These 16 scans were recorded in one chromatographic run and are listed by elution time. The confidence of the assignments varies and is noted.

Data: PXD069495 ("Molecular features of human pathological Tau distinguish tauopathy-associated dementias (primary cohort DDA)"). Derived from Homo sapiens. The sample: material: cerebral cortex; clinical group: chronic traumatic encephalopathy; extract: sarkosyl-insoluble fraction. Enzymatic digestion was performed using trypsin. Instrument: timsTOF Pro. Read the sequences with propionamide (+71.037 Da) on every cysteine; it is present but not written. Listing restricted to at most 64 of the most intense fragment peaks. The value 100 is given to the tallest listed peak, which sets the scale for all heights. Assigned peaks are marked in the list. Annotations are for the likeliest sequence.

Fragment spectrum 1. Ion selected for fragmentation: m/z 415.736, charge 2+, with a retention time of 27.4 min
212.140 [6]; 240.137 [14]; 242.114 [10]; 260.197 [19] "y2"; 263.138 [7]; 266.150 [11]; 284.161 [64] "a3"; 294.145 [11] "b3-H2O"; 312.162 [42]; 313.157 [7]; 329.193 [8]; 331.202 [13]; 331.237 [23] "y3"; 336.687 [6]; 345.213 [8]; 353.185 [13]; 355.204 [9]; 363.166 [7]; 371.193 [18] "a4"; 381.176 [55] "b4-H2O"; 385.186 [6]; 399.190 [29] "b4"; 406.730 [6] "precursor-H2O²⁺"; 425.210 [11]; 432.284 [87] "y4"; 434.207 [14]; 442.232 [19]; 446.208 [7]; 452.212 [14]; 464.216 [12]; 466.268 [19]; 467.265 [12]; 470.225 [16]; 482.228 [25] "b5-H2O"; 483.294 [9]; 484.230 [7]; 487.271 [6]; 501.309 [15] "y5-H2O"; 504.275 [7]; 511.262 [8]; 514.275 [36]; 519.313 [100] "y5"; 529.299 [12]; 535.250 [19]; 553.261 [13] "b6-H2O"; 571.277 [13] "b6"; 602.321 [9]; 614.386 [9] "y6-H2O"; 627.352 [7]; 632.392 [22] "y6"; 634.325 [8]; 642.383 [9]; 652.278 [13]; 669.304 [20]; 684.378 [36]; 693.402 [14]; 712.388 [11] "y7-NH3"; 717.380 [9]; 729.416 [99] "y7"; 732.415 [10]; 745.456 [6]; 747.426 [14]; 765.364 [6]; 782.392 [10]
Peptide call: TD[Dehydrated]ISTALK
Assignment confidence: about even
Other candidates: T[Dehydrated]DISTALK [about even]

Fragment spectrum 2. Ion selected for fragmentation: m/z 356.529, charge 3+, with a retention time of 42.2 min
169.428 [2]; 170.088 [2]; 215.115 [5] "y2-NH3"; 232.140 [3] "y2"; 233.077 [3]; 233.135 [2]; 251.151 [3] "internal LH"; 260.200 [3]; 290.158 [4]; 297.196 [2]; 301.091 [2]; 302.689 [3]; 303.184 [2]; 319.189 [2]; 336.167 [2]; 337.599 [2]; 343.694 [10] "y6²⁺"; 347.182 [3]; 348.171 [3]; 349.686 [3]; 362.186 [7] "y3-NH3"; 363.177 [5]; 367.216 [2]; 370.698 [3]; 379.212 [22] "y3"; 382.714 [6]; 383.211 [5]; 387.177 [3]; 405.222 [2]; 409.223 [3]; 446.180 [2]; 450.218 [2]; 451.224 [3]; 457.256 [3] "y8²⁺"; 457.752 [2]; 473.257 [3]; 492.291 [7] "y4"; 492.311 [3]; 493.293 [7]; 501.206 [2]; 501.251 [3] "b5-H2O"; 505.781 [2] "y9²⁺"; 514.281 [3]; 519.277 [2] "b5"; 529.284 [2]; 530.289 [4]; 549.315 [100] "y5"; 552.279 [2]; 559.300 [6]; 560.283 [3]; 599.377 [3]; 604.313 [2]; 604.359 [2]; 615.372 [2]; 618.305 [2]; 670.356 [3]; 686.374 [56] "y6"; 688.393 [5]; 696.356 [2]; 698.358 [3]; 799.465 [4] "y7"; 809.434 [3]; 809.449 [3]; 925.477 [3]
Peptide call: GPNLHGLFGR
Assignment confidence: almost certain
Matched intensity: 62% | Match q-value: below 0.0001 | Peptide ends: one end was not made by the enzyme

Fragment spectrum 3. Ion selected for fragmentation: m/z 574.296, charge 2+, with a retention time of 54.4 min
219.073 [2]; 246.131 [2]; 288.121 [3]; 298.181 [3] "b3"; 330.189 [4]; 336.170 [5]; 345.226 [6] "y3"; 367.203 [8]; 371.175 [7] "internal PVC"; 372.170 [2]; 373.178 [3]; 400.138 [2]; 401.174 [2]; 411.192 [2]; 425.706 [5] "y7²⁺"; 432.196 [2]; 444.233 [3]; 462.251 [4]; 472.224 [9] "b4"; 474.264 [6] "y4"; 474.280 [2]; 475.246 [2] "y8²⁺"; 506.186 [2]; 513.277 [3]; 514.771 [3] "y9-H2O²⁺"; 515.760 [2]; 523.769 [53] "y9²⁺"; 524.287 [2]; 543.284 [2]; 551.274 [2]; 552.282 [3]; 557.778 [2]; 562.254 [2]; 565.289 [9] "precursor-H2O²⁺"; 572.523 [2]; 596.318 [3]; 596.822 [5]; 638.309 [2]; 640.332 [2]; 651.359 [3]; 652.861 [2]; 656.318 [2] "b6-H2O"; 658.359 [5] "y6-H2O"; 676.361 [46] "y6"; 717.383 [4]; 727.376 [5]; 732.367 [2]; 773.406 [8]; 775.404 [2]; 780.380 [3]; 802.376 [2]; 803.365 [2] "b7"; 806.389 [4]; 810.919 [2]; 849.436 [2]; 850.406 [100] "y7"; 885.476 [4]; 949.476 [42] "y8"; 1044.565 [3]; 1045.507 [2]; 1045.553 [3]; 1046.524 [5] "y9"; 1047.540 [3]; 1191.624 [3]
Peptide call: TPVCTTELGR
Assignment confidence: almost certain
Matched intensity: 69% | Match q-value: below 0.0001 | Peptide ends: one end was not made by the enzyme

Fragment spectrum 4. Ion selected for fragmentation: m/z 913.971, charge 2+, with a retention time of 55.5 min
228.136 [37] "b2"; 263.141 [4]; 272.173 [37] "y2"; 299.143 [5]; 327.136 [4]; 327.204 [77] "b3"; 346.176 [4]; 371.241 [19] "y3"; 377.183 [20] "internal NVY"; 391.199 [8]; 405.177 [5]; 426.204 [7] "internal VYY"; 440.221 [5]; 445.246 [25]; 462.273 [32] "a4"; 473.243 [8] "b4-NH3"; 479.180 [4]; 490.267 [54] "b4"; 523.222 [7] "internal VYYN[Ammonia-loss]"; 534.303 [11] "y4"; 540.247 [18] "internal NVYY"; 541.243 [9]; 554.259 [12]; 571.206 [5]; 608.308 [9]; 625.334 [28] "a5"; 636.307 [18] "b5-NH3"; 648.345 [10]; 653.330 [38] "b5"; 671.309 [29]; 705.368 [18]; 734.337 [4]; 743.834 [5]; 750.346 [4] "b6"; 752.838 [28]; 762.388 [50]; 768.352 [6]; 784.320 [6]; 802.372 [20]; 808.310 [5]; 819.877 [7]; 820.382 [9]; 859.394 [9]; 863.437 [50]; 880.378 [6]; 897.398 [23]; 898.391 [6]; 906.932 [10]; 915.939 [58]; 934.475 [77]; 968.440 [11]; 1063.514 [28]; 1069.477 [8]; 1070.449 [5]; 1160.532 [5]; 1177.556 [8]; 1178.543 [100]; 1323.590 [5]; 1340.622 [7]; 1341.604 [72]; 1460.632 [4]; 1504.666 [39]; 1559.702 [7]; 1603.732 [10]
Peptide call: INVYYN[Ammonia-loss]EATGGKYVPR
Assignment confidence: less likely

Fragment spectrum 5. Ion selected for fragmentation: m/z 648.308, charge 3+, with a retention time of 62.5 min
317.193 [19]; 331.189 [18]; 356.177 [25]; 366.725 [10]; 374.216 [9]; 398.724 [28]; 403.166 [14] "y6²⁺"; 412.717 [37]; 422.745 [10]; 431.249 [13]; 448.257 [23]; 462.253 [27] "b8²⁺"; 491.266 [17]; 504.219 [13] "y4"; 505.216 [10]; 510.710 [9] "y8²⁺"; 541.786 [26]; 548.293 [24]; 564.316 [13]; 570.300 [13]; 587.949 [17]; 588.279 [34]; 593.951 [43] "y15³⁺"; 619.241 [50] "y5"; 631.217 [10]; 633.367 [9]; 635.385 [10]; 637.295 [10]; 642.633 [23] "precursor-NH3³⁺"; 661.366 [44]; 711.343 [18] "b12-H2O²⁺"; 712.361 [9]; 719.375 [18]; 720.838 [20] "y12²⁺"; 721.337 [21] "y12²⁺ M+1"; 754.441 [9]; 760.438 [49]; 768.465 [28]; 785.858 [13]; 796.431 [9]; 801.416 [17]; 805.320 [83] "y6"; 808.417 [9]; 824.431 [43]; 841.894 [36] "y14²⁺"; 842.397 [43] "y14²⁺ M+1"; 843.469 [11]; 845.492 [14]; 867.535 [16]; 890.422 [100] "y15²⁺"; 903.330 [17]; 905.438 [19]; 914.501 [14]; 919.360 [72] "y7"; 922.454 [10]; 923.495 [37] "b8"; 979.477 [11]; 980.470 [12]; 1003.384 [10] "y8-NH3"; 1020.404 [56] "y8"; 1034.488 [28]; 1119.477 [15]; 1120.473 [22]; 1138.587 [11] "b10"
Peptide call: YPIEHGIITNWDD[Dehydrated]MEK
Assignment confidence: about even
Other candidates: YPIEHGIITNWDDME[Dehydrated]K [less likely]; YPIEHGIITNWD[Dehydrated]DMEK [less likely]

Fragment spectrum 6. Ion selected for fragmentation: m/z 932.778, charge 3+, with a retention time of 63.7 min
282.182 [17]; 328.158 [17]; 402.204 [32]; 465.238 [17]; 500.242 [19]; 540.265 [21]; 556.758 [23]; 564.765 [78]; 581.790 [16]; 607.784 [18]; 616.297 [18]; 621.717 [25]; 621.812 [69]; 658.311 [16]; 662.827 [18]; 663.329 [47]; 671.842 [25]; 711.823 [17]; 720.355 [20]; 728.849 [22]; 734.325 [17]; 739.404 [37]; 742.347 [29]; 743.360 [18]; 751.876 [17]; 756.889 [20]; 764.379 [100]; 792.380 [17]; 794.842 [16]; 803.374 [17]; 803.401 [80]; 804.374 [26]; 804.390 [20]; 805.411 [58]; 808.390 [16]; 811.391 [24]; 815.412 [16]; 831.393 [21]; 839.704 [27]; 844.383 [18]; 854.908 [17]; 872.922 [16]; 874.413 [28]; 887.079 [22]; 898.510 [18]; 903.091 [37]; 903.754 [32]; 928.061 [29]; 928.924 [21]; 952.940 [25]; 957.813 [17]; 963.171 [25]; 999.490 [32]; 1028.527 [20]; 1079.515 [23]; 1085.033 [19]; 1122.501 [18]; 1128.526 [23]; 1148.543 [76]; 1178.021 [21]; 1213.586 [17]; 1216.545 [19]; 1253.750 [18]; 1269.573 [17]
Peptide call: none found

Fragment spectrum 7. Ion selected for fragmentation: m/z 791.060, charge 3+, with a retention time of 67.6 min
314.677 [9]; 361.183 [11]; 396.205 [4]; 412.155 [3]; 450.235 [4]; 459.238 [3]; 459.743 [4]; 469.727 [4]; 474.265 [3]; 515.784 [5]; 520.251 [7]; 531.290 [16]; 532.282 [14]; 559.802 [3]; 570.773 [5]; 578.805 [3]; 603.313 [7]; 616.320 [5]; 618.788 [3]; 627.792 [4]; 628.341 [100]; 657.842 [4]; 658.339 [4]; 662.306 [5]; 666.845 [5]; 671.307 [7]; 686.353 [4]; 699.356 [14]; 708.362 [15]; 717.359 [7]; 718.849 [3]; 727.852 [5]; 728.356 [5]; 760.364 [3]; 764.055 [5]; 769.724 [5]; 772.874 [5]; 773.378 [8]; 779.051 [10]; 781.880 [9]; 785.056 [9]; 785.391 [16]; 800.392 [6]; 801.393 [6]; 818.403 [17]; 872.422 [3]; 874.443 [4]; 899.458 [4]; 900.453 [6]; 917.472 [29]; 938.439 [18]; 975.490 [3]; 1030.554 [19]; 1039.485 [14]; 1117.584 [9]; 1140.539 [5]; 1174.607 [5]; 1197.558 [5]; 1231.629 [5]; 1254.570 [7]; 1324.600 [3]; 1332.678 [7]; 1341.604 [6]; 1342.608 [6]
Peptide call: no confident match

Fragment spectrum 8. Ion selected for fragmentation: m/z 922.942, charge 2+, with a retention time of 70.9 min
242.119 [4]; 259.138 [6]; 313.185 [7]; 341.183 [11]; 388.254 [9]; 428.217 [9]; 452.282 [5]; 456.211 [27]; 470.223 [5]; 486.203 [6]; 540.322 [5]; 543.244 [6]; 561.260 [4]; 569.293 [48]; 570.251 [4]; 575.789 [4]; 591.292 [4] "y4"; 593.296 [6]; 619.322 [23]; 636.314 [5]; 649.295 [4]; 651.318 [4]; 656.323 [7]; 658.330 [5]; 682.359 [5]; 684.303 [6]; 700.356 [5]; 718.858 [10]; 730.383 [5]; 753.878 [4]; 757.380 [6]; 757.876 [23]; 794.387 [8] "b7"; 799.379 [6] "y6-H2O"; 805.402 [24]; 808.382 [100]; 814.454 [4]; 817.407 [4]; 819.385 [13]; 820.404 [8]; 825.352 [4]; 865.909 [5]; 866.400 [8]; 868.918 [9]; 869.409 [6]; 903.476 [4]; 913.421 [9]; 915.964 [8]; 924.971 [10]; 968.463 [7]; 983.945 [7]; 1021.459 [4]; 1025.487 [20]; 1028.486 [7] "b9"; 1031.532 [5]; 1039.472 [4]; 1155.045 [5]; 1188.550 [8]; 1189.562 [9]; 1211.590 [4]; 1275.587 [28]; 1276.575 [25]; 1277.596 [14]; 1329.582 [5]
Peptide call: AGYAFRQAYEPCLER
Assignment confidence: less likely

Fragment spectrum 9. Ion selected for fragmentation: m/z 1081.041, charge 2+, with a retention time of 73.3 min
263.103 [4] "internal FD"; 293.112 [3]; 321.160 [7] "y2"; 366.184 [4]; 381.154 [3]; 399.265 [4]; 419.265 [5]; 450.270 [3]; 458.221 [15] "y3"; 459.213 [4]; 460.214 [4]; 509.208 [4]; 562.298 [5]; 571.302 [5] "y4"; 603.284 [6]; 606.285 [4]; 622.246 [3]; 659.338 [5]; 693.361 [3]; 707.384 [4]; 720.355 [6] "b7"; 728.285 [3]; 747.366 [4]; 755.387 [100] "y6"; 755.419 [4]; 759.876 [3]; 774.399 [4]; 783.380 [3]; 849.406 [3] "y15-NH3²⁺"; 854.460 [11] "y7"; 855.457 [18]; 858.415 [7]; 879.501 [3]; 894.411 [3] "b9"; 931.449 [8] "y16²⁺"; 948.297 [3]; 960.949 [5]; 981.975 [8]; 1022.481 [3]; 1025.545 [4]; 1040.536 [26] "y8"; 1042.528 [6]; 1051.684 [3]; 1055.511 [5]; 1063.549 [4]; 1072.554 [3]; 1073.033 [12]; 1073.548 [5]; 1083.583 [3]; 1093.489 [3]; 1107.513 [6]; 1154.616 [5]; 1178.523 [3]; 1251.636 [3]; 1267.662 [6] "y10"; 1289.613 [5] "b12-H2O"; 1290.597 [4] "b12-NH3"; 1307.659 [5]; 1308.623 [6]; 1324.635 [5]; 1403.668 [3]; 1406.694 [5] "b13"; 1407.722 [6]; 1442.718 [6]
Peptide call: TVVFDTGSSNLWVPSIHCK
Assignment confidence: almost certain
Matched intensity: 47% | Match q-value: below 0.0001 | Peptide ends: one end was not made by the enzyme

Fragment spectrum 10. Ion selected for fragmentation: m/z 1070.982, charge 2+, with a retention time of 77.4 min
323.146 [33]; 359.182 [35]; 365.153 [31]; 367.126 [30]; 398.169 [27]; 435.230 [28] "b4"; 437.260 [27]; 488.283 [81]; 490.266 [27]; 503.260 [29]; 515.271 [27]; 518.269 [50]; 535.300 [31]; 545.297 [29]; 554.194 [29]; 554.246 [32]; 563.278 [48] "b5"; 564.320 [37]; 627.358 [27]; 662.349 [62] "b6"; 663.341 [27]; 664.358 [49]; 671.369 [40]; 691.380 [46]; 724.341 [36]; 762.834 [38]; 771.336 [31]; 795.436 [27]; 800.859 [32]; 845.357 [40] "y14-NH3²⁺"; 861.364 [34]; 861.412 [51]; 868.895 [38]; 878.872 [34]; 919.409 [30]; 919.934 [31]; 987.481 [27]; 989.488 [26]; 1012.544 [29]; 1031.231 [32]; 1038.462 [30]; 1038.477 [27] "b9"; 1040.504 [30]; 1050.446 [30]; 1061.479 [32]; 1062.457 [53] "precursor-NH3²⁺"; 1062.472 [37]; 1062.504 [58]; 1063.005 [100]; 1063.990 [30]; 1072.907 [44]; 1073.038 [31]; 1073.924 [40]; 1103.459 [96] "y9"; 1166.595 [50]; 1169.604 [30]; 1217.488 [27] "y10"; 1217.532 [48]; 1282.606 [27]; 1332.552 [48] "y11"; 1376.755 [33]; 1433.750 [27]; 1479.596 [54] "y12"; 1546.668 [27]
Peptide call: SSFLQVFN[Deamidated]NSPDESSYYR
Assignment confidence: about even
Other candidates: SSFLQVFNN[Deamidated]SPDESSYYR [less likely]

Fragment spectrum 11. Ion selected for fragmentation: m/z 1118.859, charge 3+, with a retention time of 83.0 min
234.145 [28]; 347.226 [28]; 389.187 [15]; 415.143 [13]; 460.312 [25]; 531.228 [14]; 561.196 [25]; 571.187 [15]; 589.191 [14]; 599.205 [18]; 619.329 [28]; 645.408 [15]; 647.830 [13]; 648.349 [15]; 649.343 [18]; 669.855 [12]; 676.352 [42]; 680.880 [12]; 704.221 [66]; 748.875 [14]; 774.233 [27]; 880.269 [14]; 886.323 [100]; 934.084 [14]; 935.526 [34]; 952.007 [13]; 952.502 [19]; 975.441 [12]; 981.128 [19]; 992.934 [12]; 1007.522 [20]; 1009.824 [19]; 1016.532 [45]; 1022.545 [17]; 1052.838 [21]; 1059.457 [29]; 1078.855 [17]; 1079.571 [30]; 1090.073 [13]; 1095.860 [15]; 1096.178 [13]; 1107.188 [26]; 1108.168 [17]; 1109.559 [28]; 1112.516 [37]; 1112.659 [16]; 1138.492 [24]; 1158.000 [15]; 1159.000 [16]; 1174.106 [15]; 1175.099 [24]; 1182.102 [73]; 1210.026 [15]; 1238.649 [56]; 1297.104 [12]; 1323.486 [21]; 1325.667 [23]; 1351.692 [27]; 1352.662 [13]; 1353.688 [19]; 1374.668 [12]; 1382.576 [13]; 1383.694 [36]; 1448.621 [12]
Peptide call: unidentified

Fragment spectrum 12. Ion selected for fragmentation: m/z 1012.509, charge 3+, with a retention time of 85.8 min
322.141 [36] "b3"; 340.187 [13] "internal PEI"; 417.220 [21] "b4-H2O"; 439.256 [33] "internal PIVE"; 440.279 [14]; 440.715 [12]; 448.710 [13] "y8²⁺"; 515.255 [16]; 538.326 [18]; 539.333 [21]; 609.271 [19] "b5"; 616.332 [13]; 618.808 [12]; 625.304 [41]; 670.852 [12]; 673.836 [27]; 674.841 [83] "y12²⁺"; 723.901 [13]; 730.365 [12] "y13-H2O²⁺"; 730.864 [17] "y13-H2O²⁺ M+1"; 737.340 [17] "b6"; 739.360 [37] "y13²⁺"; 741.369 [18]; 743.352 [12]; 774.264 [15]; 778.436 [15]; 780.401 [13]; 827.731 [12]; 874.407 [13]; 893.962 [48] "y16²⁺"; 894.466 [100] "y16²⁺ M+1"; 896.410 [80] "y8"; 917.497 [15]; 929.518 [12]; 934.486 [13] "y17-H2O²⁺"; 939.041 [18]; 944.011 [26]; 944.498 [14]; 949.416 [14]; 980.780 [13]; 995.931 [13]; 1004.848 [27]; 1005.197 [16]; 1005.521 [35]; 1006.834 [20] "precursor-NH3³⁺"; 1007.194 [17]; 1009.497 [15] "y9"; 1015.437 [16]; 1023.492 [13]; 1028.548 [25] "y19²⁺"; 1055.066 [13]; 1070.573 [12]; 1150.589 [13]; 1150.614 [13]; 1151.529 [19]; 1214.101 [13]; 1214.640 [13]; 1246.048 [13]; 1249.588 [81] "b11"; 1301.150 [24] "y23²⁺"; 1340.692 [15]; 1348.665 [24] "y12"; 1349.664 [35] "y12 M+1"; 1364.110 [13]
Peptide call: YASICQQN[Deamidated]GIVPIVEPEILPDGDHDLK
Assignment confidence: highly likely
Matched intensity: 53%

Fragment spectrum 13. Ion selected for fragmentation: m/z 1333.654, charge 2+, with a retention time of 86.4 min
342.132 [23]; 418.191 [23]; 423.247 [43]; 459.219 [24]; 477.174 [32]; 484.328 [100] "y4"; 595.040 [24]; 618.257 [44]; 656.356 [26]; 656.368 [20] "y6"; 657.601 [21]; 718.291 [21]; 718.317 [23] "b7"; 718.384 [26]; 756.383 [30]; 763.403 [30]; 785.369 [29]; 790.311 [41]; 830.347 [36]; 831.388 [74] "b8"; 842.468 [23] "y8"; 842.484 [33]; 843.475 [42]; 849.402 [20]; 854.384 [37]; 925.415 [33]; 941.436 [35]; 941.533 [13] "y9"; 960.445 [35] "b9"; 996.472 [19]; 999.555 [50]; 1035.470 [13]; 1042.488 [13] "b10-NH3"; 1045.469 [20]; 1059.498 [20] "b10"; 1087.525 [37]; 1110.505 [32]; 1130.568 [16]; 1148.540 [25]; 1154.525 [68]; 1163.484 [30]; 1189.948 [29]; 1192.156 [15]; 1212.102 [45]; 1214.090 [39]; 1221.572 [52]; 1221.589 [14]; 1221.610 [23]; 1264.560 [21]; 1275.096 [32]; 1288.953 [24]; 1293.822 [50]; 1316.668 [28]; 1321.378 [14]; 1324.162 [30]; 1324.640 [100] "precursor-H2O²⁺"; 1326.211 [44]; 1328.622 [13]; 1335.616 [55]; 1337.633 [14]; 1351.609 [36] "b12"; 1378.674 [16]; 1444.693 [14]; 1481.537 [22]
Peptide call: LEGDMATIQ[Deamidated]VYEETSGVSVGDPVLR
Assignment confidence: about even
Other candidates: LEGDMATIQVYEETSGVSVGDPVLR with an M+1 precursor [less likely]

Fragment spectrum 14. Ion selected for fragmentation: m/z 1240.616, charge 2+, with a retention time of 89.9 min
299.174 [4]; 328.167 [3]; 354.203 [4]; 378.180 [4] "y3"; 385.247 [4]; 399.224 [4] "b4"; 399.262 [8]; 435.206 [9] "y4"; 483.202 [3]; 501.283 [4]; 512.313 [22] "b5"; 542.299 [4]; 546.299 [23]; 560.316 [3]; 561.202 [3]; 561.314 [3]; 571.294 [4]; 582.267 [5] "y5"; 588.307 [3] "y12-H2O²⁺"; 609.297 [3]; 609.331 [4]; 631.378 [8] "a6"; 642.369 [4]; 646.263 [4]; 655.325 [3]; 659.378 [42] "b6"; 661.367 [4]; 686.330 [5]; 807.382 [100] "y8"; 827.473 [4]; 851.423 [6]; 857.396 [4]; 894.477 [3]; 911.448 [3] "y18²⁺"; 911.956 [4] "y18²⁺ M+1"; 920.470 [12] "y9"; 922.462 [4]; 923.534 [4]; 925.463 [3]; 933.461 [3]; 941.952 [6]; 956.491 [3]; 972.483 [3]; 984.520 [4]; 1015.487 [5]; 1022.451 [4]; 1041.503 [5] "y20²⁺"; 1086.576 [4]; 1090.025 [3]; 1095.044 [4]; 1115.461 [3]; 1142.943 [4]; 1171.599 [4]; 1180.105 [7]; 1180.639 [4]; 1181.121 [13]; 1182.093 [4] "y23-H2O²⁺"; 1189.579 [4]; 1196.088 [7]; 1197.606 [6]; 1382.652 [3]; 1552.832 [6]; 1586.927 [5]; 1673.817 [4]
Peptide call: VLDALFP[Oxidation]CVQGGTTAIPGAFGCGK
Assignment confidence: less likely

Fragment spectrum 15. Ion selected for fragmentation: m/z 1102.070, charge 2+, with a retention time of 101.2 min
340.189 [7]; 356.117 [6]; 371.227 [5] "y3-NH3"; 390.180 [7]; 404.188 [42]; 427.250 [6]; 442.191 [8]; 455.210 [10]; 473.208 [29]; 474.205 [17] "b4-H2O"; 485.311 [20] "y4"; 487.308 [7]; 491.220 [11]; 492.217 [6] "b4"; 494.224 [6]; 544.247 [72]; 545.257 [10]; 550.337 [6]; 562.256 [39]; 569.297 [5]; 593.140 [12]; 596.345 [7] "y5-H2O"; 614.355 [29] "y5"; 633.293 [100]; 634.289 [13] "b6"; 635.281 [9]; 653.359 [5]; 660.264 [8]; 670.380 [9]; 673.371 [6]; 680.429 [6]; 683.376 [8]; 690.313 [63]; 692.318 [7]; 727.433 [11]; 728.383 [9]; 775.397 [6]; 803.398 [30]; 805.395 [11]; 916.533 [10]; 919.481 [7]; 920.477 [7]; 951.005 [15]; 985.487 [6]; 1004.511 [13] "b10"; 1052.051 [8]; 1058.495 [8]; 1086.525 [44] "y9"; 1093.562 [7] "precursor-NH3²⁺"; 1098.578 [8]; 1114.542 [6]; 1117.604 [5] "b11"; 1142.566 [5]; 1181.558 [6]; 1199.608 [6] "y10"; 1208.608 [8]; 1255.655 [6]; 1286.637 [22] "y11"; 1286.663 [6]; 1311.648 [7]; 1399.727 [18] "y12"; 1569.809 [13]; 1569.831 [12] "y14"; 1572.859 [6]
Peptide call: [Carbamyl]-M[Oxidation]ITSAAGIISLLDEDEPQLK
Assignment confidence: about even

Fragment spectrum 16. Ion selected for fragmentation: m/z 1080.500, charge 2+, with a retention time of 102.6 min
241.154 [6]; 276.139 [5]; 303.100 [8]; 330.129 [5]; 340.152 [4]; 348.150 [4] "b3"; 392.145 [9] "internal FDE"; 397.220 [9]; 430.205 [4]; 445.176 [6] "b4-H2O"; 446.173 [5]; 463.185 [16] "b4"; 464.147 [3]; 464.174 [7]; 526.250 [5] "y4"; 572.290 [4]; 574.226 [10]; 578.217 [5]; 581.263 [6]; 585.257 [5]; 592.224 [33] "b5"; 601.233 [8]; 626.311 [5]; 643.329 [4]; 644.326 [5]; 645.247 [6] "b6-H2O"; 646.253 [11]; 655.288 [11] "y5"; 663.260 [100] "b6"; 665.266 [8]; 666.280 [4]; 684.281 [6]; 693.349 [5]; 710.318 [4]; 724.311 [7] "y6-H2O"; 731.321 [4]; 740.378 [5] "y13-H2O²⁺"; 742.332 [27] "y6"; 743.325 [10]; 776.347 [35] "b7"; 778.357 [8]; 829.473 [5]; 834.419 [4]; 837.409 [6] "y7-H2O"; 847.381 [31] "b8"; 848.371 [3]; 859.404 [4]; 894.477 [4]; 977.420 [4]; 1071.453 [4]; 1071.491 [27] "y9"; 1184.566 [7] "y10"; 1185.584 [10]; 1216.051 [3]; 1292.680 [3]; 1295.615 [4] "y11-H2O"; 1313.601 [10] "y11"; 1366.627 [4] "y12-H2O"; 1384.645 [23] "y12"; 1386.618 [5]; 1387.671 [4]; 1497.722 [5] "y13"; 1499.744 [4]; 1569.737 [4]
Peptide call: [Formyl]-TAFDEAIAELDTLSEESYK
Assignment confidence: highly likely
Matched intensity: 63% | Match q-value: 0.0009